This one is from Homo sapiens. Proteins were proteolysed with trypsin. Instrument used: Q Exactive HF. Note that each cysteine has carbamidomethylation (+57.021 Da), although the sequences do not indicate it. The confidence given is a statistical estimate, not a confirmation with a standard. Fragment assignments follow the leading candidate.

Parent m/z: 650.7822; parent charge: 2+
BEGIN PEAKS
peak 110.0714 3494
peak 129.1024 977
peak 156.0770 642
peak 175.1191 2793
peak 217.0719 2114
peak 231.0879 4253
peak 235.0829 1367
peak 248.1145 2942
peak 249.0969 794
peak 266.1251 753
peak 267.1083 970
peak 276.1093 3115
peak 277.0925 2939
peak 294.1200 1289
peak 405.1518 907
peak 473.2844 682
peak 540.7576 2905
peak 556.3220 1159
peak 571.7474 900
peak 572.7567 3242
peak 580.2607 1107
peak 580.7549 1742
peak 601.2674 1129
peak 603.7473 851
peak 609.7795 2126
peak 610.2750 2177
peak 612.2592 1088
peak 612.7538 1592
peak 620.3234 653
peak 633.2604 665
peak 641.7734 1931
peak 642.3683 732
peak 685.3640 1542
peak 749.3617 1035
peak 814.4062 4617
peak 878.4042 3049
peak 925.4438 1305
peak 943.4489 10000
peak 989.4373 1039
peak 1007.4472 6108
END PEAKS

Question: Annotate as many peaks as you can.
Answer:
175.12  y1 +R
473.28  y4 +NAL
620.32  y5 +M[Oxidation]
749.36  y6 +E
878.40  y7 +E
1007.45  y8 +E
572.76  y9^2+ +H
294.12  b2 +[Acetyl]-NH
556.32  y5-CH4SO
685.36  y6-CH4SO
814.41  y7-CH4SO
943.45  y8-CH4SO
989.44  y8-H2O
540.76  y9-CH4SO^2+
276.11  b2-H2O
277.09  b2-NH3
405.15  b3-H2O
266.13  a2
641.77  precursor-H2O^2+
110.07  Imm-H

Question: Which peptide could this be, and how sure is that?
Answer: {"[Acetyl]-NHEEEM[Oxidation]NALR": "highly likely"}